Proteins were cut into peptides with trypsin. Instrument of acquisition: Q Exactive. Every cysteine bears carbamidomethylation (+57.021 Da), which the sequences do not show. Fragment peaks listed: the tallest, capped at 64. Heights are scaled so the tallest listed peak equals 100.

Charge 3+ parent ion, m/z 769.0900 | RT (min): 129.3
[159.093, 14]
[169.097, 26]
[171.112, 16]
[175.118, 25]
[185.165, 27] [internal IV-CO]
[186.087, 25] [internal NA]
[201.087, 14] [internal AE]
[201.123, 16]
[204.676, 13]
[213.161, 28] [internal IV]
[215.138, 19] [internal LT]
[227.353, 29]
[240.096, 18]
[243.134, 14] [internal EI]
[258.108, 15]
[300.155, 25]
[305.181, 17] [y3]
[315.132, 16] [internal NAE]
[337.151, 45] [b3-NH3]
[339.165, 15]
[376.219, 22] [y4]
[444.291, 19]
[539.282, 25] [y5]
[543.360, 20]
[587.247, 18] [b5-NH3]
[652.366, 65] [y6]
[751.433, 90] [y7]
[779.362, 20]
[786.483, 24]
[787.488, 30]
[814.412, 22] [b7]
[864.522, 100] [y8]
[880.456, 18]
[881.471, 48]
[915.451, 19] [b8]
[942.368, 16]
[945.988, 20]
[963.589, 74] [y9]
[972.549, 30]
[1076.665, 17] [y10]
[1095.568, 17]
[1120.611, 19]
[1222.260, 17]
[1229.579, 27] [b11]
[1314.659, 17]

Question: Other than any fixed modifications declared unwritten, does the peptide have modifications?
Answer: No, there is none to report.

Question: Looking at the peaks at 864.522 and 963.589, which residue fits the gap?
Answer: They sit 99.067 apart, and that matches valine (V) (residue mass 99.068).

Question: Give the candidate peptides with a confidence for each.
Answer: QPQYSPLTNAEIVIVIYAGTK 0.99

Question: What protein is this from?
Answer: ATP synthase subunit alpha (atpA, A1B8N8), residues 431 to 451.

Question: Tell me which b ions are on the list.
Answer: b7, b8 and b11.

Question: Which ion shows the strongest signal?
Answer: The peak at m/z 864.522 comes from y8, that is, the last 8 residues (IVIYAGTK), charge 1+.

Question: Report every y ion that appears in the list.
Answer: y3, y4, y5, y6, y7, y8, y9 and y10.